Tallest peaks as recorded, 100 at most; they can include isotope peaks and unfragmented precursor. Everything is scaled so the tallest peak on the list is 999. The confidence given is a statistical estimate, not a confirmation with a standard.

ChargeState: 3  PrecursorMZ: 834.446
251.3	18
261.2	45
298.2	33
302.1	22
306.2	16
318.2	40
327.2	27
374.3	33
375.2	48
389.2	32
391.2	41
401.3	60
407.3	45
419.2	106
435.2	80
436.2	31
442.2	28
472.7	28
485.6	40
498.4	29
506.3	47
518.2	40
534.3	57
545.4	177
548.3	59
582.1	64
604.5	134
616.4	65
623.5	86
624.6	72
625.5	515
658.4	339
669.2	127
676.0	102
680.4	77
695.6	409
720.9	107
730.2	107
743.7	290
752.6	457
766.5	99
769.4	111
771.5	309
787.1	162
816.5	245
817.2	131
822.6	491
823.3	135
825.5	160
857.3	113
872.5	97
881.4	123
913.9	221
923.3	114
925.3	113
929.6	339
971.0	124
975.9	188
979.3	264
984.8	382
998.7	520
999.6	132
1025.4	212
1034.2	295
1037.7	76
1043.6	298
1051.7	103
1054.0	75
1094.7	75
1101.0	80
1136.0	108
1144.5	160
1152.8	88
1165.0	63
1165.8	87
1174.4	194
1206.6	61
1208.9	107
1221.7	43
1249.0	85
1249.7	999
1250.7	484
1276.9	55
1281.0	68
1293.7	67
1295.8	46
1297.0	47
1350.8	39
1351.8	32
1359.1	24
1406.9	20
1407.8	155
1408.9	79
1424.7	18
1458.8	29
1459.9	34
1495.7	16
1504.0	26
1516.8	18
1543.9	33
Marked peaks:
302.1: y2
407.3: a4
435.2: b4
436.2: b4 isotope
506.3: a5
534.3: b5
545.4: y4
548.3: b10^2
658.4: y5
720.9: b13-H2O^2
730.2: b13^2
752.6: y13^2
771.5: y6
787.1: b14^2
872.5: y7
929.6: y8
979.3: b18^2
984.8: y17^2
998.7: b9
999.6: b9 isotope
1025.4: y18-H2O^2
1034.2: y18^2
1043.6: y9
1144.5: y20^2
1174.4: b21^2
1206.6: y10
1208.9: b11
1293.7: y11
1295.8: b12
1297.0: b12 isotope
1406.9: y12
1458.8: b13
1504.0: y13
Peptide: VDGYVTNK[Label:13C(6)15N(2)]LPLSYNGTIIDQFK[Label:13C(6)15N(2)]
Match confidence: very high
Elemental formula: C102[13C]12H177N23[15N]4O35
Share of listed intensity explained: 40%
Backbone bonds with an ion: 15 of 21
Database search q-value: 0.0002
Protein match: Aminopeptidase PepS (pepS, A0A0H3K9D2)
Organism: Staphylococcus aureus
Neutral mass: 2500.316 Da
Order not fixed by the main ion series: V1-D2, G3-Y4, T6-L9, D19-Q20

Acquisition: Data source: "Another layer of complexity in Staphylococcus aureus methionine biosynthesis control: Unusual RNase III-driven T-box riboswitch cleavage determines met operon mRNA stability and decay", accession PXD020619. This sample is of Staphylococcus aureus subsp. aureus str. Newman origin. Sample conditions: strain: Newman; material: cells; medium: chemically defined medium without methionine; treatment: methionine addition after methionine deprivation; dose: 10 mM methionine. Peptides were produced with trypsin as the protease. The fragment scans are low resolution (about ±0.5 m/z).